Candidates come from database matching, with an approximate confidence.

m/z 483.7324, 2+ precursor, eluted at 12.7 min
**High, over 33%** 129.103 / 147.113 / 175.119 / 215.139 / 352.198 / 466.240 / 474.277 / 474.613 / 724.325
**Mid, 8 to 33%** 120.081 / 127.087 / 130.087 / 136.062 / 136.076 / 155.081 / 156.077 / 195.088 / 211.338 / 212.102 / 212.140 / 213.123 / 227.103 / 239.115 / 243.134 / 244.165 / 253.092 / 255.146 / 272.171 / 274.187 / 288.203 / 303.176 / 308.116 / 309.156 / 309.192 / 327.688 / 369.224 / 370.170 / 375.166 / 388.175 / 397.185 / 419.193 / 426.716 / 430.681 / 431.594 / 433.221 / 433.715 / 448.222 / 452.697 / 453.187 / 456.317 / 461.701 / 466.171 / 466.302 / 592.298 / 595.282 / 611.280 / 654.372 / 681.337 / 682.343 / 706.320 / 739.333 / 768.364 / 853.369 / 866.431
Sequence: LEEYEQR
Confidence: fairly high
Modifications: none; Molecular formula: C41H63N11O16; Precursor mass error: +5.0 ppm; Explained intensity: 23%; Bonds covered: 5 of 6; Protein's organism: Homo sapiens; Measured neutral mass: 965.450 Da
Matched peaks:
immonium Y 136.076
y1 175.119
a2 215.139
b2 243.134
y2 303.176
y4 595.282
y5-H2O 706.320
y5 724.325
y6 853.369

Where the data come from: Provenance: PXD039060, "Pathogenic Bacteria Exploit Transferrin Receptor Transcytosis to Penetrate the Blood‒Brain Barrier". Sample organism: Homo sapiens. Conditions of this sample: strain: HBMEC (human brain microvascular endothelial cells). The proteins were cleaved with trypsin. MS/MS on Q Exactive HF, fragmentation by HCD.